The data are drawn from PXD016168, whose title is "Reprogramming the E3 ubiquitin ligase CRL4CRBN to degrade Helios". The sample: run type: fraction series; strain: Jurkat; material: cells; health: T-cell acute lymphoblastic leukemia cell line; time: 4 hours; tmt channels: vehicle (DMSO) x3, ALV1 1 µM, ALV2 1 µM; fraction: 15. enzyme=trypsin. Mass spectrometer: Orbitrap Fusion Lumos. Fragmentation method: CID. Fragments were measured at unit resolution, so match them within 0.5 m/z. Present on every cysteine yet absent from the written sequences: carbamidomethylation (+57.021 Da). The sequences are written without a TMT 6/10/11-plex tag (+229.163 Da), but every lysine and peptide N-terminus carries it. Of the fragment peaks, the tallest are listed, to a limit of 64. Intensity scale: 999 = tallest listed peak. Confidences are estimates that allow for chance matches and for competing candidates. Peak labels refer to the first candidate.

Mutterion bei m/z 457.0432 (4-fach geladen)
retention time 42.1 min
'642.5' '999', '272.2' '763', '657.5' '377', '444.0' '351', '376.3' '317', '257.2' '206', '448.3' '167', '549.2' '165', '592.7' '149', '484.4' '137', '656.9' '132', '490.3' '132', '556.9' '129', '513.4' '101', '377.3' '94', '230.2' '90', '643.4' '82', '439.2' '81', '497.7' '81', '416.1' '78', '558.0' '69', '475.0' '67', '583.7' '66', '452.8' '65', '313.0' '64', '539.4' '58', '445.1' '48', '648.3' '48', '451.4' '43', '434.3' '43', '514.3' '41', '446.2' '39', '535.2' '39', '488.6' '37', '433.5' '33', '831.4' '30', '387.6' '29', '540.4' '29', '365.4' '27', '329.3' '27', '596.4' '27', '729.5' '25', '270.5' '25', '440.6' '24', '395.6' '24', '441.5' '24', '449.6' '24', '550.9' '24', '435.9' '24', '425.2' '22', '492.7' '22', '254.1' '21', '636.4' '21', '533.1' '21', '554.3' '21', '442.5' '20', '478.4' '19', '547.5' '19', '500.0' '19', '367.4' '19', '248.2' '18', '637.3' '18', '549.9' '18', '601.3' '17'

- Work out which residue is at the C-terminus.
  K, that is, lysine.

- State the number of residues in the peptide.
  Its length is 10 residues.

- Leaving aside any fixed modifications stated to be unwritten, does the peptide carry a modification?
  No, nothing to report.

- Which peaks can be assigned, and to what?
  y1 +K 376.3; y2 +H 513.4; y2^2+ 257.2; y3 +E 642.5; y4 +S 729.5; b1 +V 329.3; b4^2+ +ISK 444.0; b6^2+ +PI 549.2; b7^2+ +S 592.7; b8^2+ +E 656.9; y1 isotope 377.3; y2 isotope 514.3; y3 isotope 643.4

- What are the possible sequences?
  VISKPISEHK - almost certain

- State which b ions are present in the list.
  b1, b4, b6, b7 and b8.

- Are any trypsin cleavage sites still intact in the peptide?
  None present.

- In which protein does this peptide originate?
  NAD-dependent malic enzyme, mitochondrial (ME2, P23368), residues 297 to 306.

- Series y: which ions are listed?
  y1, y2, y3 and y4.